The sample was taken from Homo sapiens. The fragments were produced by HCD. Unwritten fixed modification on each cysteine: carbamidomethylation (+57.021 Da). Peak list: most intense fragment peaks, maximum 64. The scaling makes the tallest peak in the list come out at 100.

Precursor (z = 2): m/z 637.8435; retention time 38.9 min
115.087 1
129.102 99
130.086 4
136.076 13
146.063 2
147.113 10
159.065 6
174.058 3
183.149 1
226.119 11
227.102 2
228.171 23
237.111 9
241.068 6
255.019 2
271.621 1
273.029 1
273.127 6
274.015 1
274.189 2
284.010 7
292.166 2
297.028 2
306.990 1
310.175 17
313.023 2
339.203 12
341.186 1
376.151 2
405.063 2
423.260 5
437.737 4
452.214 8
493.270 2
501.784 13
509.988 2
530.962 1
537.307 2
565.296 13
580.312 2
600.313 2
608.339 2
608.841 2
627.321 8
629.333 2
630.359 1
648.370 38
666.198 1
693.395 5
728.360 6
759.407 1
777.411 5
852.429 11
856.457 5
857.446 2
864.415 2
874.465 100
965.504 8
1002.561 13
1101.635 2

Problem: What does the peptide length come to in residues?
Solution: A total of 10 residues.

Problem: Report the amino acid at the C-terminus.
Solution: Lysine, written K.

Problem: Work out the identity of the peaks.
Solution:
874.465: y7
129.102: y1-H2O
648.370: y5
228.171: int. VK
310.175: y2
501.784: y8 2+
565.296: int. PEPQI
136.076: imm(Y)
1002.561: y8
339.203: int. PQI
852.429: b7
226.119: int. PQ
147.113: y1
965.504: b8
627.321: b5
452.214: int. PEPQ
273.127: b2
728.360: int. PEPQIY
423.260: y3
856.457: y7-H2O
777.411: y6
437.737: y7 2+
130.086: y1-NH3
174.058: b1
146.063: a1
493.270: y8-NH3 2+
629.333: prec-NH3 2+
1101.635: y9
227.102: int. PE
857.446: y7-NH3
292.166: y2-H2O
759.407: y6-H2O

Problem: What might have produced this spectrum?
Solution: [+42.0106]-MVKPEPQIYK
Chance of being right: 99%